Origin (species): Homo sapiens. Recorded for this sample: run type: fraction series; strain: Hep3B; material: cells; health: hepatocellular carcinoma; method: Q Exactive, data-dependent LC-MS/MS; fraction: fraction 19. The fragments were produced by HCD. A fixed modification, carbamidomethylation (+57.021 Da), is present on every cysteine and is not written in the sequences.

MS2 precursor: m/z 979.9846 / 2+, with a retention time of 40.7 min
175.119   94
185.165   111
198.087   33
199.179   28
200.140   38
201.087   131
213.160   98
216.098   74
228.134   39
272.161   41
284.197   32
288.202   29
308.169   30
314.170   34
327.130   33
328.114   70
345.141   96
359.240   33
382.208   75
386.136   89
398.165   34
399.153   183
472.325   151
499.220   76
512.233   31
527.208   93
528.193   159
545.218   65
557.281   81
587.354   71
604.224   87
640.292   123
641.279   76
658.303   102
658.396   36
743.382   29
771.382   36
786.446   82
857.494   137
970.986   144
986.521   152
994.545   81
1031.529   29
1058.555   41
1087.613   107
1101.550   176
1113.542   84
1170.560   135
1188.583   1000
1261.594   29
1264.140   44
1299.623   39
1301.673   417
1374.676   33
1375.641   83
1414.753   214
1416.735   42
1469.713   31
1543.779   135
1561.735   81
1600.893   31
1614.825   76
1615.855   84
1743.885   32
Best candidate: QSEAELISDEAQADLALR (0.99)
Chemical formula: C81H135N23O33
Theoretical neutral mass: 1957.9593 Da
Error: -2.4 ppm
Share of listed intensity explained: 72%
Bond coverage: 16 of 17
From protein: Unconventional myosin-VI (MYO6, Q9UM54)
Position in protein: 1018-1035
Organism: Homo sapiens
Peak annotations:
mz,ion
175.119,y1
198.087,b2-H2O
201.087,EA internal
216.098,b2
288.202,y2
314.170,AEL internal
327.130,b3-H2O
328.114,b3-NH3
345.141,b3
359.240,y3
398.165,b4-H2O
399.153,b4-NH3
472.325,y4
527.208,b5-H2O
528.193,b5-NH3
545.218,b5
587.354,y5
640.292,b6-H2O
641.279,b6-NH3
658.303,b6
658.396,y6
771.382,b7
786.446,y7
857.494,y8
970.986,parent-H2O^2
986.521,y9
1101.550,y10
1170.560,y11-H2O
1188.583,y11
1301.673,y12
1414.753,y13
1543.779,y14
1614.825,y15
1743.885,y16